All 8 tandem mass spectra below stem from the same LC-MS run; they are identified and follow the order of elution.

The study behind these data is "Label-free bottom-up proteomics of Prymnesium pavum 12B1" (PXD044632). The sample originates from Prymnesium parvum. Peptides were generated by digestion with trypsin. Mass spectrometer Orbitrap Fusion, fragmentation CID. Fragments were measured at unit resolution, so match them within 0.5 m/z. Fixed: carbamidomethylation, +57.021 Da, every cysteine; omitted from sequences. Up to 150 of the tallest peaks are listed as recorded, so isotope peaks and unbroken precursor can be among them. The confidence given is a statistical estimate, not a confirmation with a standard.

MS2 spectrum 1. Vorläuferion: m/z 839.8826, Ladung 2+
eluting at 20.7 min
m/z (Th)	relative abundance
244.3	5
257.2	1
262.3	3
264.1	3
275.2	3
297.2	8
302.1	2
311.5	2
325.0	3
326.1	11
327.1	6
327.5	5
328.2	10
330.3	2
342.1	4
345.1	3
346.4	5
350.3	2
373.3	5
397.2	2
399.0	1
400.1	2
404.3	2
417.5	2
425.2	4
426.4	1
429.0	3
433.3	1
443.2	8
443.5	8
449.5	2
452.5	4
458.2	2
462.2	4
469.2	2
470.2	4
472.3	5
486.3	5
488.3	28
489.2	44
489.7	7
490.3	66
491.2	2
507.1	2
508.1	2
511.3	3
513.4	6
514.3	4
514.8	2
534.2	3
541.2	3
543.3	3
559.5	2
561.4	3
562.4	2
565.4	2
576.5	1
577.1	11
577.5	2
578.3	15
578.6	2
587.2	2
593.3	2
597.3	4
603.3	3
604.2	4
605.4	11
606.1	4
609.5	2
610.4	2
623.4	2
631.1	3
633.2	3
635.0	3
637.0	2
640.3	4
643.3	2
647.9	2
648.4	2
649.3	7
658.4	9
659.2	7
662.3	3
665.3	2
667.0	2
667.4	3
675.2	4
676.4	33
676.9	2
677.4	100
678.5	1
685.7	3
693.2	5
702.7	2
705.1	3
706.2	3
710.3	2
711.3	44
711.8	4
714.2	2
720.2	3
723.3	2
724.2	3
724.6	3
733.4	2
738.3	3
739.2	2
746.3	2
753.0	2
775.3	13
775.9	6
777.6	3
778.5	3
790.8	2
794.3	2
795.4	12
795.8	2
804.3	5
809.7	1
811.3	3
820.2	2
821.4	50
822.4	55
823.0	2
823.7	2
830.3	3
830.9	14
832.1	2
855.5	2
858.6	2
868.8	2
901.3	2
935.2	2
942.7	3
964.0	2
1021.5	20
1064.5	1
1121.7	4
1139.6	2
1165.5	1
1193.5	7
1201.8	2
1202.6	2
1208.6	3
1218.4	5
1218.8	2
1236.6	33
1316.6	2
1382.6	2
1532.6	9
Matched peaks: 275.2 [y2 +QK]; 346.4 [y3 +A]; 443.5 [y4 +P]; 778.5 [y7 +YTA]; 1021.5 [y9 +EN]; 775.3 [y13(2+)]; 543.3 [b4]; 658.4 [b5 +D]; 1236.6 [b10]; 1532.6 [b13 +PAQ]; 328.2 [y3-18]; 425.2 [y4-18]; 597.3 [y6-18]; 640.3 [b5-18]; 830.9 [precursor-18(2+)]
Sequence: ERQEDENYTAPAQK
Certainty: 0.90
Calculated mass: 1677.7594 Da
Intensity explained: 15%
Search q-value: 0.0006

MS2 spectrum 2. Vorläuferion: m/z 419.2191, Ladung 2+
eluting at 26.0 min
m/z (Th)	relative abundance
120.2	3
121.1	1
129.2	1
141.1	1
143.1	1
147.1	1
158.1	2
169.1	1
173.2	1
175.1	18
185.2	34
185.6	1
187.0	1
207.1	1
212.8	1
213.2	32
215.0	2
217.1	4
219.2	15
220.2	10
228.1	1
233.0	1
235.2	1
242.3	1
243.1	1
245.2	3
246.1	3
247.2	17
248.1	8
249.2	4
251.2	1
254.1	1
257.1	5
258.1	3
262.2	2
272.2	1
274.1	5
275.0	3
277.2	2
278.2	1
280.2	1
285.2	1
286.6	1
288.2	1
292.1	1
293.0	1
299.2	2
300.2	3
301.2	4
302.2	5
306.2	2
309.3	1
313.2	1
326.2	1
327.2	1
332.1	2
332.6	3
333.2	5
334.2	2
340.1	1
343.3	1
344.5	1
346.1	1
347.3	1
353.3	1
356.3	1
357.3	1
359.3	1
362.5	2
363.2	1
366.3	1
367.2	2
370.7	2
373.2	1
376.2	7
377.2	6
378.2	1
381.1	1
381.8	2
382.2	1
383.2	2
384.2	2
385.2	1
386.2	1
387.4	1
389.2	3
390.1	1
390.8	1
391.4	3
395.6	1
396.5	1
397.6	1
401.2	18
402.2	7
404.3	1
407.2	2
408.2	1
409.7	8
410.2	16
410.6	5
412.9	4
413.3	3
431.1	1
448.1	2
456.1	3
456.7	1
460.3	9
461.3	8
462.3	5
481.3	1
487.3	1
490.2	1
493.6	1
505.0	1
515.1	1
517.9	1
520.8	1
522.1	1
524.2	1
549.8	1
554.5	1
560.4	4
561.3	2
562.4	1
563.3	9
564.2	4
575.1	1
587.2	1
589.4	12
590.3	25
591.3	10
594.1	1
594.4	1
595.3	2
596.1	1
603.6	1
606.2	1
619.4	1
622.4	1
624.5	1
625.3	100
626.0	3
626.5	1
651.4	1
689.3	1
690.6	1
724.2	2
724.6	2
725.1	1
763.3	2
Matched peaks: 333.2 [y3 +GEK]; 625.3 [y5 +YE]; 213.2 [b2 +LV]; 376.2 [b3 +Y]; 185.2 [a2]; 410.2 [precursor-18(2+)]
Sequence: LVYEGEK
Certainty: 0.90
Calculated mass: 836.4280 Da
Intensity explained: 34%
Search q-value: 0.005

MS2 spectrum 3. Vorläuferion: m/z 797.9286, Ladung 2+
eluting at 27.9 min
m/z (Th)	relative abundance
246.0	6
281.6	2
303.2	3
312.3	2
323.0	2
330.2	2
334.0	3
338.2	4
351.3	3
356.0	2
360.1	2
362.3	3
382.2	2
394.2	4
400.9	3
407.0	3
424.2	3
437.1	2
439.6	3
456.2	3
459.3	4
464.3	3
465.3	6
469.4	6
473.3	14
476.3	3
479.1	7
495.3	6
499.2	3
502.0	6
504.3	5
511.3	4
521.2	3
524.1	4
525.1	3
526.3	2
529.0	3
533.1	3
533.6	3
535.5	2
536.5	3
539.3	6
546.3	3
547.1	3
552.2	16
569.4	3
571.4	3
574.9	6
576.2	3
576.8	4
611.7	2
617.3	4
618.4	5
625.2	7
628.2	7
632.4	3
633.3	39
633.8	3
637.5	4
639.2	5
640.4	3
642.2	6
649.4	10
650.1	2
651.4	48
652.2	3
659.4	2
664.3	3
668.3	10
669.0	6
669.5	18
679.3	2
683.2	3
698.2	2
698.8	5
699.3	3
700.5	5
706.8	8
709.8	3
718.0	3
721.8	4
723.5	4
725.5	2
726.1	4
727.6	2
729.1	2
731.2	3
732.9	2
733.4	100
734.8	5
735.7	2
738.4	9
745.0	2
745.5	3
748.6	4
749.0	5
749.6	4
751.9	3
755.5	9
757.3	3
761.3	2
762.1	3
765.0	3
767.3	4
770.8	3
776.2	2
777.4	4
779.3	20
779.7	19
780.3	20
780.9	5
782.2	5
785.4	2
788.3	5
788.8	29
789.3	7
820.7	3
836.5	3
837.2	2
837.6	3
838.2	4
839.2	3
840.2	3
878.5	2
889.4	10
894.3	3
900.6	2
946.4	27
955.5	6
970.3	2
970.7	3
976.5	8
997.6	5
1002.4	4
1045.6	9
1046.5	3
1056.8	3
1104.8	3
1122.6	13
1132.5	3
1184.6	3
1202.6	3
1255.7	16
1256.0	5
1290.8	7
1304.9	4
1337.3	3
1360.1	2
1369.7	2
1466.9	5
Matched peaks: 473.3 [y5]; 889.4 [y11]; 946.4 [y12 +G]; 1045.6 [y13 +V]; 1255.7 [y15 +PL]; 1369.7 [y16 +N]; 733.4 [y17(2+) +P]; 649.4 [b6]; 1122.6 [b13]; 1290.8 [b15 +PA]; 632.4 [b6-17]; 745.5 [b8-18]; 312.3 [a3]; 788.8 [precursor-18(2+)]; 1046.5 [y13 13C]
Sequence: KPNPLVGGGGSASPASAK
Certainty: 0.90
Calculated mass: 1593.8475 Da
Intensity explained: 27%
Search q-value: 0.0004

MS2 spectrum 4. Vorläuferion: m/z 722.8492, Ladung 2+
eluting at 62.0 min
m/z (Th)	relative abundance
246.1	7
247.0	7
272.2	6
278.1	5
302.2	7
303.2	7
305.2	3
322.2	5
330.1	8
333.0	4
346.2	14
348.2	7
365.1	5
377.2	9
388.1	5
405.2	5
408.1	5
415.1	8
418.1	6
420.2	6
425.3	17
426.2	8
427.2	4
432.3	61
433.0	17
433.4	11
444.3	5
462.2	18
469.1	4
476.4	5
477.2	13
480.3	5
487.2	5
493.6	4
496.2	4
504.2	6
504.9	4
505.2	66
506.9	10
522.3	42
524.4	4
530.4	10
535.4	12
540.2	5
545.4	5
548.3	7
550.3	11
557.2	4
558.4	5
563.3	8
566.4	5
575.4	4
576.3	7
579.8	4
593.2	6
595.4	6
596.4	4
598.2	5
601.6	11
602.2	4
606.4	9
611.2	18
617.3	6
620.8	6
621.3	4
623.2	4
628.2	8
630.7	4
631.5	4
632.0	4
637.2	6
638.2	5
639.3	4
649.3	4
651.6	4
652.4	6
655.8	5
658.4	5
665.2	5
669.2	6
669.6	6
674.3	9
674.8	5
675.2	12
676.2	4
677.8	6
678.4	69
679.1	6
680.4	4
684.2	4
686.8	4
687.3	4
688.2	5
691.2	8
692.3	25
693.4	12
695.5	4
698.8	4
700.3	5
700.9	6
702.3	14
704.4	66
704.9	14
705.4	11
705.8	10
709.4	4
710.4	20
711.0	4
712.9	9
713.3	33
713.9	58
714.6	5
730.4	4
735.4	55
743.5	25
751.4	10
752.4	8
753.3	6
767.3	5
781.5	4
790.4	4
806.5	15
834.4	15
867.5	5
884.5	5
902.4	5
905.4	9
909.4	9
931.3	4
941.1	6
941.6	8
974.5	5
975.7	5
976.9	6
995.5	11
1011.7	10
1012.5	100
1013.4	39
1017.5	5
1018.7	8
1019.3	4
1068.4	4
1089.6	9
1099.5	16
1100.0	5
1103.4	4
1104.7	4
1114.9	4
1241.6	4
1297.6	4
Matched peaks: 432.3 [y4]; 545.4 [y5 +L]; 743.5 [y7 +PT]; 1012.5 [y10 +PGD]; 506.9 [y10(2+)]; 1099.5 [y11 +S]; 550.3 [y11(2+)]; 346.2 [b3 +MDV]; 530.4 [b5 +SP]; 702.3 [b7 +GD]; 415.1 [b4-18]; 684.2 [b7-18]; 995.5 [b10-18]; 405.2 [a4]; 674.3 [a7]; 713.9 [precursor-18(2+)]
Sequence: MDVSPGDPTLPSTK
Certainty: 0.90
Calculated mass: 1443.6915 Da
Intensity explained: 23%
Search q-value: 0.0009

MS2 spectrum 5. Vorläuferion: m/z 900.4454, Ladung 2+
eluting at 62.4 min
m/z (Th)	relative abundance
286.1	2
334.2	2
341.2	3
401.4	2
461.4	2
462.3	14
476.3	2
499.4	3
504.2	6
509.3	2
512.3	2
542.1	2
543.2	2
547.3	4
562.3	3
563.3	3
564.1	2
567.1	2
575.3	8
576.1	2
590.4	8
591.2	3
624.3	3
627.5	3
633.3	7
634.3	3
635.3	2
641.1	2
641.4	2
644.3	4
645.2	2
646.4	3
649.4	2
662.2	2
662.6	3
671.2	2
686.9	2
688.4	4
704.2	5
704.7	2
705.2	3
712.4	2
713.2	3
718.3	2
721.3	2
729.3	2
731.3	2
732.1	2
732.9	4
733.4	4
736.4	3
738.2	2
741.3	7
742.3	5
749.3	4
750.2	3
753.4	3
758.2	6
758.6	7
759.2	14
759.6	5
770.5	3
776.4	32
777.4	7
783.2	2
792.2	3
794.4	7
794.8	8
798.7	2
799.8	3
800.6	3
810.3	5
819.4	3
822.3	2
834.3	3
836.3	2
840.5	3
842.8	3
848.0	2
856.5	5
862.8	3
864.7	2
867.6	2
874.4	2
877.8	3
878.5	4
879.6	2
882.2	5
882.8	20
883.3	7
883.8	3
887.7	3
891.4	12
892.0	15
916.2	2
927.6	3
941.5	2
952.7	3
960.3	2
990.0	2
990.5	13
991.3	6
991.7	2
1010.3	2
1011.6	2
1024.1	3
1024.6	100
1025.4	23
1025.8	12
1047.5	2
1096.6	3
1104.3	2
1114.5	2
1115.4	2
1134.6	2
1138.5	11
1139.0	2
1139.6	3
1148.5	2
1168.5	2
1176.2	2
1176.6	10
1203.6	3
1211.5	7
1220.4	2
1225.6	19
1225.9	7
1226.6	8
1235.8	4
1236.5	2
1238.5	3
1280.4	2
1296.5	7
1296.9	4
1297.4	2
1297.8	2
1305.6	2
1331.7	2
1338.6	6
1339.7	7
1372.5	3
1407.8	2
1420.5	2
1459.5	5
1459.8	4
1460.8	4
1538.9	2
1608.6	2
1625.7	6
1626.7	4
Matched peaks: 462.3 [y4]; 590.4 [y5 +Q]; 753.4 [y6 +Y]; 840.5 [y7 +S]; 1024.6 [y9 +PS]; 1138.5 [y10 +N]; 1225.6 [y11 +S]; 1296.5 [y12 +A]; 1459.8 [y13 +Y]; 794.8 [y14(2+) +Q]; 341.2 [b3 +VLQ]; 504.2 [b4 +Y]; 575.3 [b5 +A]; 776.4 [b7 +SN]; 1047.5 [b10 +PSS]; 1338.6 [b12 +YQ]; 736.4 [y6-17]; 644.3 [b6-18]; 759.2 [b7-17]; 476.3 [a4]; 547.3 [a5]; 891.4 [precursor-18(2+)]; 777.4 [b7 13C]; 1025.4 [y9 13C]; 1460.8 [y13 13C]
Sequence: VLQYASNPSSYQSTVR
Certainty: 0.99
Calculated mass: 1798.8850 Da
Intensity explained: 41%
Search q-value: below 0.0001

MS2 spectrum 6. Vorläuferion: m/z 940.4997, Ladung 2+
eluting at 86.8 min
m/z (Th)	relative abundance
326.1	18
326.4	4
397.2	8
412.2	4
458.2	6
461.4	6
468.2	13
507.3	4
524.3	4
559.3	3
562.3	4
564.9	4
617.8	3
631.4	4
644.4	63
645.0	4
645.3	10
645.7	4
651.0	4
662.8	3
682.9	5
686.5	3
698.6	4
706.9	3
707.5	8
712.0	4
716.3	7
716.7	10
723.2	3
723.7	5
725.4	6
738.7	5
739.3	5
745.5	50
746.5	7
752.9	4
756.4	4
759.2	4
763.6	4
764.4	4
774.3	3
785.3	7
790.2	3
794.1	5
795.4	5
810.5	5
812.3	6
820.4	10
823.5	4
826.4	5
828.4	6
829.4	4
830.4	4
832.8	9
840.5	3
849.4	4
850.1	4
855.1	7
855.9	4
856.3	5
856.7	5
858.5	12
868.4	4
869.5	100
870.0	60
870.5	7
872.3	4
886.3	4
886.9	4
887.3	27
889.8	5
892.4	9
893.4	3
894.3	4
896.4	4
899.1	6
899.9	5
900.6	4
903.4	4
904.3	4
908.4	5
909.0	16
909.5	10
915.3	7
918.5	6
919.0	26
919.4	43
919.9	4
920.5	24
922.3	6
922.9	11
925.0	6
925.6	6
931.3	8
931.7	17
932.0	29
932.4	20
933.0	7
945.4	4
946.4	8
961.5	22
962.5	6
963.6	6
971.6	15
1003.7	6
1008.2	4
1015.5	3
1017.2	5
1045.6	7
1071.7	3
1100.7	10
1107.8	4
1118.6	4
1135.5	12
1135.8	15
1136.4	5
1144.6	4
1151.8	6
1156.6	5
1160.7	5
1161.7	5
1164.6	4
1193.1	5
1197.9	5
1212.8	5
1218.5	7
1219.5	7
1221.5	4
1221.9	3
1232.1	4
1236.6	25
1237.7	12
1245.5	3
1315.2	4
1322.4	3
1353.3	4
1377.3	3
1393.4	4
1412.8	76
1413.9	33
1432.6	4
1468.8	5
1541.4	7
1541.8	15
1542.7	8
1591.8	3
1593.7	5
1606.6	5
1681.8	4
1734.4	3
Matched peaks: 644.4 [y6]; 745.5 [y7 +T]; 858.5 [y8 +L]; 971.6 [y9 +L]; 1100.7 [y10 +E]; 1412.8 [y13 +PTN]; 1541.8 [y14 +E]; 869.5 [y16(2+) +PV]; 468.2 [b5]; 909.5 [b9]; 1135.5 [b11 +LL]; 1236.6 [b12 +T]; 840.5 [y8-18]; 892.4 [b9-17]; 1118.6 [b11-17]; 931.7 [precursor-18(2+)]; 932.4 [precursor-17(2+)]; 746.5 [y7 13C]; 893.4 [b9-17 13C]; 1237.7 [b12 13C]; 1413.9 [y13 13C]; 1542.7 [y14 13C]
Sequence: AAPVEPTNELLTPTDLAK
Certainty: 0.90
Calculated mass: 1878.9939 Da
Intensity explained: 38%
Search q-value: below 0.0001

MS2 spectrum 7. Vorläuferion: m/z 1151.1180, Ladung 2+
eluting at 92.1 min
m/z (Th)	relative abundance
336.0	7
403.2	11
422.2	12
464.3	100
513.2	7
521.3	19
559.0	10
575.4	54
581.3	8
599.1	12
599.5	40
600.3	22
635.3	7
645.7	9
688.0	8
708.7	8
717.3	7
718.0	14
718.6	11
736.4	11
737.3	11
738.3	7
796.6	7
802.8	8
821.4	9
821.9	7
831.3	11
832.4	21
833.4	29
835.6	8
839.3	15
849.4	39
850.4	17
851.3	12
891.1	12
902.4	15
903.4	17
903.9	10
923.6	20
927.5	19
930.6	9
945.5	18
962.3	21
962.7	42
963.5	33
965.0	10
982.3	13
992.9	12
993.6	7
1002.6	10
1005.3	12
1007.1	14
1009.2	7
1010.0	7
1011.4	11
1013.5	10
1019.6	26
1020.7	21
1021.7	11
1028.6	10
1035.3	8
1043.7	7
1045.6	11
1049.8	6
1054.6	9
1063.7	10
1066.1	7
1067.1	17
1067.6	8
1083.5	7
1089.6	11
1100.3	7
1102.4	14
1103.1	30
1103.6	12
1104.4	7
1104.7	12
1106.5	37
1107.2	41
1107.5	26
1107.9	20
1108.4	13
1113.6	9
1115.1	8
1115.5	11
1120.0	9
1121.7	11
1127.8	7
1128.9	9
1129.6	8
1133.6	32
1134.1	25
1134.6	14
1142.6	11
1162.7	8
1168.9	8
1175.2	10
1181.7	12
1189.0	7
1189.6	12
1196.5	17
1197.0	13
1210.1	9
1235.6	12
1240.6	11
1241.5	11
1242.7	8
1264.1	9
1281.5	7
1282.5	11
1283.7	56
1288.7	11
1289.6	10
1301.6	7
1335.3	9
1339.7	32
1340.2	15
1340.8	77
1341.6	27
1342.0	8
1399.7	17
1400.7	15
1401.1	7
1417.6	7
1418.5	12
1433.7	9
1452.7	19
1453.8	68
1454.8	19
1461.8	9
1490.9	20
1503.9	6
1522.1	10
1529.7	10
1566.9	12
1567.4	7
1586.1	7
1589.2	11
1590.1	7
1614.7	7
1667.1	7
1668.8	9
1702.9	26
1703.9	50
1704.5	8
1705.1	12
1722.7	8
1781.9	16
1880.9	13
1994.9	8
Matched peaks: 403.2 [y3 +QQK]; 599.5 [y5 +PV]; 902.4 [y8 +GMD]; 1282.5 [y12]; 1339.7 [y13 +G]; 1452.7 [y14 +I]; 1667.1 [y16 +TI]; 891.1 [y17(2+) +N]; 1066.1 [y20(2+) +HNV]; 422.2 [b4]; 521.3 [b5 +V]; 635.3 [b6 +N]; 736.4 [b7 +T]; 849.4 [b8 +I]; 962.7 [b9 +I]; 1019.6 [b10 +G]; 1399.7 [b14]; 1702.9 [b17 +GMD]; 581.3 [y5-18]; 832.4 [b8-17]; 945.5 [b9-17]; 1002.6 [b10-17]; 1283.7 [b13-17]; 1781.9 [b18-18]; 1880.9 [b19-18]; 821.4 [a8]; 850.4 [b8 13C]; 1020.7 [b10 13C]; 1400.7 [b14 13C]
Sequence: AVHNVNTIIGPALVGMDPVQQK
Certainty: 0.99
Calculated mass: 2300.2311 Da
Intensity explained: 24%
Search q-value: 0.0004

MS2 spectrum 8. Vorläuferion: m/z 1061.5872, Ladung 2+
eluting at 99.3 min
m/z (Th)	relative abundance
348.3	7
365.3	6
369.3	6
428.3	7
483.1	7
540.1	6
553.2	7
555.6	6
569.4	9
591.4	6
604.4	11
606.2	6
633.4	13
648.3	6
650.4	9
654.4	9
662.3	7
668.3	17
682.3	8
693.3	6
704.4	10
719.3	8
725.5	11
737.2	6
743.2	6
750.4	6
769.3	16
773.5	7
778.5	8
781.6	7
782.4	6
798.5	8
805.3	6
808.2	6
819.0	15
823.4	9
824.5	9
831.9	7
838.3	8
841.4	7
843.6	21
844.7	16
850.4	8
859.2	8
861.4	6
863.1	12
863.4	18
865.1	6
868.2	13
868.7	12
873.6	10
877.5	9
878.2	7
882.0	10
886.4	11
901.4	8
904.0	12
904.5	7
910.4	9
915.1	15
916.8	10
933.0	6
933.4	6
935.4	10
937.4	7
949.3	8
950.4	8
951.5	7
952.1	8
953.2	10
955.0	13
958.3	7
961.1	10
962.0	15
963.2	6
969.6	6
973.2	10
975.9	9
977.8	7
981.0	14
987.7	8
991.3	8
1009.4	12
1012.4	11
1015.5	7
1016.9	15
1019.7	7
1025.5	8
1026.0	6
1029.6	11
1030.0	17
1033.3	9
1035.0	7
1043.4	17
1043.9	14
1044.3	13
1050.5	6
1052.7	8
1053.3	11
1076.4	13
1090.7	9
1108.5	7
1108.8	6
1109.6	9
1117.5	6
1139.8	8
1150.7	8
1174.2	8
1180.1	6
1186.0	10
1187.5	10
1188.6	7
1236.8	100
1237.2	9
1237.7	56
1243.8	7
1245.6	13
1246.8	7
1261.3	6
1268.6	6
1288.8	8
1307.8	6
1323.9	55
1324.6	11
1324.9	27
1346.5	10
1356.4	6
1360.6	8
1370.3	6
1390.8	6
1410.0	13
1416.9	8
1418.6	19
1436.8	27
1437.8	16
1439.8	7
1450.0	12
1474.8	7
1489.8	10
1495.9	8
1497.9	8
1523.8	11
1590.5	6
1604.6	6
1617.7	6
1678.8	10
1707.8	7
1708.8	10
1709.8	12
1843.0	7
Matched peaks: 633.4 [y5]; 843.6 [y7 +PL]; 1139.8 [y10 +PAK]; 1236.8 [y11 +P]; 1323.9 [y12 +S]; 1436.8 [y13 +L]; 819.0 [y15(2+) +TV]; 904.0 [y17(2+) +GL]; 1033.3 [y19(2+) +EE]; 886.4 [b9]; 1489.8 [b15]; 668.3 [b7-18]; 1052.7 [precursor-18(2+)]; 1437.8 [y13 13C]
Sequence: GEEGLTVLSPPAKPLPFELK
Certainty: 0.90
Calculated mass: 2121.1722 Da
Intensity explained: 20%
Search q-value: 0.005